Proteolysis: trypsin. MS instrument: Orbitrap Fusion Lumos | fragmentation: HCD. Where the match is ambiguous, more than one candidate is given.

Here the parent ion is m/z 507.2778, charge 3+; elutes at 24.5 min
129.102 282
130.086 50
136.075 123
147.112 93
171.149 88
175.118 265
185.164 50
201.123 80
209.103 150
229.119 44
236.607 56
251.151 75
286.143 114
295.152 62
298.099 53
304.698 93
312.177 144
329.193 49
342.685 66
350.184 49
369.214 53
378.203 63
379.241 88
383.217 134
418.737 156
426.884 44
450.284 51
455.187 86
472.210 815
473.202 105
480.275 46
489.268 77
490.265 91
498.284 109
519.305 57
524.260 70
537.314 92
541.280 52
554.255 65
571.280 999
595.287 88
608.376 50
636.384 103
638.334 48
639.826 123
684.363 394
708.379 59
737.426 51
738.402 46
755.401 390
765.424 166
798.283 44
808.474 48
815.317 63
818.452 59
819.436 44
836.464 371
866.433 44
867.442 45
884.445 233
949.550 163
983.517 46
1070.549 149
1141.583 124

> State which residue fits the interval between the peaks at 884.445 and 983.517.
The distance between the peaks is 99.072, which fits the residue mass of valine (V), 99.068.

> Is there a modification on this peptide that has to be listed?
Yes - carbamidomethylation on C11.

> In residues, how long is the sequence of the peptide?
13 residues long.

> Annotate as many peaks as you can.
175.118: y1, 201.123: internal VE-CO, 209.103: internal HA, 229.119: internal VE, 236.607: y3^2, 251.151: internal LH, 286.143: y4^2, 295.152: y2-NH3, 298.099: internal C[+57.0215]H, 312.177: y2, 342.685: y5^2, 378.203: y6^2, 379.241: b3, 383.217: b7^2, 418.737: b8^2, 426.884: y11^3, 450.284: b4, 455.187: y3-NH3, 472.210: y3, 519.305: b5-H2O, 537.314: b5, 554.255: y4-NH3, 571.280: y4, 636.384: b6, 639.826: y11^2, 684.363: y5, 755.401: y6, 765.424: b7, 808.474: a8, 818.452: b8-H2O, 819.436: b8-NH3, 836.464: b8, 866.433: y7-H2O, 867.442: y7-H2O+i, 884.445: y7, 949.550: b9, 983.517: y8, 1070.549: y9, 1141.583: y10

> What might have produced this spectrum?
  KLHASVEALVC[+57.0215]HR (99%)